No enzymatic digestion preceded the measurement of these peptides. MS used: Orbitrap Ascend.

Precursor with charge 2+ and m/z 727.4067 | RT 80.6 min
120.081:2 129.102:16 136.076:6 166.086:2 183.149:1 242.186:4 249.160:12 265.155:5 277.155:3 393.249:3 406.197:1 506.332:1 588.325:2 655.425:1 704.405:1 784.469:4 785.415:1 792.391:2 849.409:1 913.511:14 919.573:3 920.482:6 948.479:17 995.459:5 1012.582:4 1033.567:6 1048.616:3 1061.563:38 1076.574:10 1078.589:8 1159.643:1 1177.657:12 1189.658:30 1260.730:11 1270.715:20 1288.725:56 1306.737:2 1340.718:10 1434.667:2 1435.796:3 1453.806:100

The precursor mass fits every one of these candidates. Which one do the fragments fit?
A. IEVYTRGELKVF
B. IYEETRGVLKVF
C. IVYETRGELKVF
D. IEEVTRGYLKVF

B (IYEETRGVLKVF). The matched b and y ions number 9 for A, 16 for B, 10 for C and 10 for D.

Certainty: high, 99%
Fragment ions:
- 166.086: y1
- 265.155: y2
- 393.249: y3
- 506.332: y4
- 919.573: y8
- 1048.616: y9
- 1177.657: y10
- 1340.718: y11
- 277.155: b2
- 406.197: b3
- 792.391: b6
- 849.409: b7
- 948.479: b8
- 1061.563: b9
- 1189.658: b10
- 1288.725: b11
- 1159.643: y10-H2O
- 1270.715: b11-H2O
- 249.160: a2
- 920.482: a8
- 1033.567: a9
- 1260.730: a11
- 1453.806: parent
- 242.186: internal-LK
- 120.081: imm F
- 136.076: imm Y